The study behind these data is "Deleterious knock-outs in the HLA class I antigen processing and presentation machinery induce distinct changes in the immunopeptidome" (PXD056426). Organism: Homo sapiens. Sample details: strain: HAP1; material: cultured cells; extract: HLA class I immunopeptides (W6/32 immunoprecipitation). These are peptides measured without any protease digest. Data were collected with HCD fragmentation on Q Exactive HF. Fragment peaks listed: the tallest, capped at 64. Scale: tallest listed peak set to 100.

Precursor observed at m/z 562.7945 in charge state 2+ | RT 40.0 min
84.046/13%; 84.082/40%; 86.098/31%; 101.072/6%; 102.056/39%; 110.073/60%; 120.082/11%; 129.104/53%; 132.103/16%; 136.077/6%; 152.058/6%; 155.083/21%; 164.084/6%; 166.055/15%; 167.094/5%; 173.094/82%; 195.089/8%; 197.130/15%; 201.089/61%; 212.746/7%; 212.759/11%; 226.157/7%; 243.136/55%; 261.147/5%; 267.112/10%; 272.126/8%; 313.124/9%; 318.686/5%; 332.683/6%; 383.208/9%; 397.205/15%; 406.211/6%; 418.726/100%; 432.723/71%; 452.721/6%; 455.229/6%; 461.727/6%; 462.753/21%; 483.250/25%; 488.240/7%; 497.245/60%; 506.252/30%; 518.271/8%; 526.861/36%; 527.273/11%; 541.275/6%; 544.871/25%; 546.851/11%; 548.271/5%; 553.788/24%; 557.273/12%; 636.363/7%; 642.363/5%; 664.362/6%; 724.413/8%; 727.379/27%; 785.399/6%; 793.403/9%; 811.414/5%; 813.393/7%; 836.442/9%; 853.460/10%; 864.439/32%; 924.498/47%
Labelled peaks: 173.094: a2, 432.723: b8^2, 201.089: b2, 110.073: immonium H, 497.245: b9^2, 243.136: y2-18, 924.498: y8, 102.056: immonium E, 864.439: b8, 86.098: immonium L/I, 727.379: b7, 553.788: precursor-18^2, 462.753: y8^2, 132.103: y1, 84.046: immonium E-18, 557.273: b5, 527.273: y9^2, 853.460: y7, 267.112: int HE, 836.442: a8, 272.126: b3, 724.413: y6, 195.089: int GH, 518.271: y9-18^2, 488.240: b9-18^2, 455.229: y4, 261.147: y2, 167.094: int GH-28
Candidate: AEAERLGHEL (99%)
PTMs: none
Molecular formula: C47H77N15O17
Monoisotopic mass: 1123.5622 Da
Mass error: +10.9 ppm
Share of listed intensity explained: 58%
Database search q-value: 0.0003
Protein: Nuclear mitotic apparatus protein 1 (NUMA1, Q14980)
Location: 1650-1659
Observed mass: 1123.574 Da